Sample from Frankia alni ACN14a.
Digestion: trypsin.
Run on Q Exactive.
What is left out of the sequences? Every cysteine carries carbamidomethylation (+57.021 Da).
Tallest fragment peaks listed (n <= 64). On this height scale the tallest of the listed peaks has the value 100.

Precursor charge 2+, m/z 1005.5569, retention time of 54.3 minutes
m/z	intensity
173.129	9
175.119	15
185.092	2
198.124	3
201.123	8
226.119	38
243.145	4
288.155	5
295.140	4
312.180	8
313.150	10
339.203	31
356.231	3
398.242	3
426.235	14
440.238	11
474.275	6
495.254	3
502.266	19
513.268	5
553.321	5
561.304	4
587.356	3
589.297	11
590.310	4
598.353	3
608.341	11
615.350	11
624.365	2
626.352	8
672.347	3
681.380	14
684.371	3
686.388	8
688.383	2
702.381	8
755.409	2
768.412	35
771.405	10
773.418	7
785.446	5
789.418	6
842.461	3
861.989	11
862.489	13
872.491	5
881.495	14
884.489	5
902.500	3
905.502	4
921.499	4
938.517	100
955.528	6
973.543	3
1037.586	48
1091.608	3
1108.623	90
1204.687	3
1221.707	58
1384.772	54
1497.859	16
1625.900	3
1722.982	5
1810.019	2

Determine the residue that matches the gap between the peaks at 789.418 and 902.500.
Spacing 113.082 -> leucine or isoleucine (L/I), residue mass 113.084.

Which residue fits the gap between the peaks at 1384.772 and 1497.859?
The gap amounts to 113.087; the matching residue is leucine or isoleucine (L/I) at residue mass 113.084.

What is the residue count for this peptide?
A total of 19 residues.

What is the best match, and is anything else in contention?
TVSPQLYIAVGISGAIQHR
Reliability: almost certain, 99%

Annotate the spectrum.
173.129 -> a2, 175.119 -> y1, 185.092 -> internal SP, 198.124 -> internal PQ-CO, 201.123 -> b2, 226.119 -> internal PQ, 288.155 -> b3, 295.140 -> internal SPQ-H2O, 312.180 -> y2, 313.150 -> internal SPQ, 339.203 -> internal PQL, 426.235 -> internal SPQL, 440.238 -> y3, 495.254 -> b5-H2O, 502.266 -> internal PQLY, 513.268 -> b5, 553.321 -> y4, 598.353 -> a6, 608.341 -> b6-H2O, 615.350 -> internal PQLYI, 624.365 -> y5, 626.352 -> b6, 681.380 -> y6, 684.371 -> y13-NH3++, 686.388 -> internal PQLYIA, 768.412 -> y7, 771.405 -> b7-H2O, 789.418 -> b7, 861.989 -> y16++, 862.489 -> y16++ iso1, 881.495 -> y8, 884.489 -> b8-H2O, 902.500 -> b8, 905.502 -> y17++, 921.499 -> y9-NH3, 938.517 -> y9, 955.528 -> b9-H2O, 973.543 -> b9, 1037.586 -> y10, 1108.623 -> y11, 1204.687 -> y12-NH3, 1221.707 -> y12, 1384.772 -> y13, 1497.859 -> y14, 1722.982 -> y16

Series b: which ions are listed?
b2, b3, b5, b6, b7, b8 and b9.

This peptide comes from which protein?
Electron transfer flavoprotein alpha-subunit (Alpha-ETF) (Electron transfer flavoprotein large subunit) (ETFLS) (FRAAL5877, Q0RDG7), residues 253 to 271.

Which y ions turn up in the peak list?
y1, y2, y3, y4, y5, y6, y7, y8, y9, y10, y11, y12, y13, y14, y16 and y17.

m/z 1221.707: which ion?
m/z 1221.707, ion y12, the last 12 residues (IAVGISGAIQHR), charge 1+.